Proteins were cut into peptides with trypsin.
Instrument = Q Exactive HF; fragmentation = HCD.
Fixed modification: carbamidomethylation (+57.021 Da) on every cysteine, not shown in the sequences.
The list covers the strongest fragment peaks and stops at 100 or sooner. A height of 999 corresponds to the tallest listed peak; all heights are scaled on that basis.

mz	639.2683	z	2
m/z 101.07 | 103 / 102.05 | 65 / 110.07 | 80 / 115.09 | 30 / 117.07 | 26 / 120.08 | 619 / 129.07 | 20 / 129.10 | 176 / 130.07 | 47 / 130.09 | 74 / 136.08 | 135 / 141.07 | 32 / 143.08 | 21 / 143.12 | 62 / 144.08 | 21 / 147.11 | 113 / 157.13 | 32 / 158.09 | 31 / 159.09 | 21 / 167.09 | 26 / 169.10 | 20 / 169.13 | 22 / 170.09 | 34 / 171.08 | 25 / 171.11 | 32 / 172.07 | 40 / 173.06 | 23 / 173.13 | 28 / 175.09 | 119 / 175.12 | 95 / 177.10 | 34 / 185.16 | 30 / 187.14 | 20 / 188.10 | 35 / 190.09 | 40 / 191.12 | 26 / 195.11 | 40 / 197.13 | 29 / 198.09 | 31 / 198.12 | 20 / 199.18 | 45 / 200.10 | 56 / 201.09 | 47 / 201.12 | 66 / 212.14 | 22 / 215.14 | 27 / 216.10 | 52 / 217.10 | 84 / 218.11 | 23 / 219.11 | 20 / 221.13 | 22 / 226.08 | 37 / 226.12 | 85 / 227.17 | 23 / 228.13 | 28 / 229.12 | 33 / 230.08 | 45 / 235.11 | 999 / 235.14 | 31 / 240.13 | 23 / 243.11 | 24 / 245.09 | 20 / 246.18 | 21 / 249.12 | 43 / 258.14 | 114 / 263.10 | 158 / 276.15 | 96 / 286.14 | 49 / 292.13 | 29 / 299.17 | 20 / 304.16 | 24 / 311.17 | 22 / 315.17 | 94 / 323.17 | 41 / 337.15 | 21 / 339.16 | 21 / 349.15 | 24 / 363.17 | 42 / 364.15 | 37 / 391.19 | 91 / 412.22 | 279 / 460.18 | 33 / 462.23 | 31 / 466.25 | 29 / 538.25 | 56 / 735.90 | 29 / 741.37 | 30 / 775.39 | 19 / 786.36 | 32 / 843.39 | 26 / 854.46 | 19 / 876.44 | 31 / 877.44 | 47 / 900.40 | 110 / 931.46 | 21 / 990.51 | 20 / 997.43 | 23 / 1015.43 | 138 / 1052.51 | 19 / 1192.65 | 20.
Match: DFDGGFTFDEK, 0.99
Molecular formula: C58H76N12O21 | Calculated mass: 1276.5248 Da | Explained intensity: 50% | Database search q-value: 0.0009 | Neutral mass: 1276.522 Da
Peaks accounted for:
ion	m/z
y1	147.11
y2	276.15
y3	391.19
y4	538.25
y6	786.36
y7	843.39
y8	900.40
y9	1015.43
b2	263.10
y1-H2O	129.10
y1-NH3	130.09
y2-H2O	258.14
y9-H2O	997.43
b2-H2O	245.09
a2	235.11
int. DG	173.06
int. FT-CO	221.13
int. DGG	230.08
int. FT	249.12
int. GGFT	363.17
int. TFD	364.15
immonium E	102.05
immonium F	120.08